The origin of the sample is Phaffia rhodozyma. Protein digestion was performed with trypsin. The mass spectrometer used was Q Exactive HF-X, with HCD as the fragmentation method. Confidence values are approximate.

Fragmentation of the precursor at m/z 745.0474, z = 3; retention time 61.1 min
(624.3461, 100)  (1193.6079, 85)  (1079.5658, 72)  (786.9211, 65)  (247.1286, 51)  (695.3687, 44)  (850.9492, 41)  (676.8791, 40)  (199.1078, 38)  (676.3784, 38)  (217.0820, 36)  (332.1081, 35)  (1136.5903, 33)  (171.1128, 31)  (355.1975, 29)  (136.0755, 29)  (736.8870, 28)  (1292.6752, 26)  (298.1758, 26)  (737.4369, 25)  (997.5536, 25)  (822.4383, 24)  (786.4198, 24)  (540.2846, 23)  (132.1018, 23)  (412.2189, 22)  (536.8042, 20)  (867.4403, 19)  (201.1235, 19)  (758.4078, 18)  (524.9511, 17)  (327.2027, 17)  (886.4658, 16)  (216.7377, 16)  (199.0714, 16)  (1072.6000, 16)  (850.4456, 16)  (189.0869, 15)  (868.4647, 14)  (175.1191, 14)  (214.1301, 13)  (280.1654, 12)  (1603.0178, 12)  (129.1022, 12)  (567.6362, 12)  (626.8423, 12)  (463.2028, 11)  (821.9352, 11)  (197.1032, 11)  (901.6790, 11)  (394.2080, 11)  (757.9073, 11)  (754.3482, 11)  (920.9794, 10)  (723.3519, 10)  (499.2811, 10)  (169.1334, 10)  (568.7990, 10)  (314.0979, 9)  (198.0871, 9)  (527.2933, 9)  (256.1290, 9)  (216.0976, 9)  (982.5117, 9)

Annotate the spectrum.
132.10 = y1+ +L, 247.13 = y2+ +D, 463.20 = y4+ +SE, 214.13 = b2+ +GR, 997.55 = b9+, 499.28 = b9++, 626.84 = b12++ +PTG, 676.38 = b13++ +V, 757.91 = b14++ +Y, 786.42 = b15++ +G, 821.94 = b16++ +A, 850.45 = b17++ +G, 197.10 = b2-NH3+, 198.09 = GAS-H2O internal, 216.10 = GAS internal, 256.13 = PTG internal, 314.10 = SED-H2O internal, 332.11 = SED internal, 136.08 = Imm-Y, 676.88 = b13++ isotope, 758.41 = b14++ isotope

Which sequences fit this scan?
1) GRPAKPYVQPTGVYGAGASEDL - near certain, 99%
Looks chimeric with: TPVGGPGGMLPPTGPR (2+), giving 175.12 = y1+, 199.11 = b2+, 298.18 = b3+, 355.20 = b4+, 412.22 = b5+, 527.29 = y5+, 624.35 = y6+, 867.44 = b10+, 868.46 = y8+, 982.51 = y10+, 1079.57 = y11+, 1136.59 = y12+, 1193.61 = y13+, 1292.68 = y14+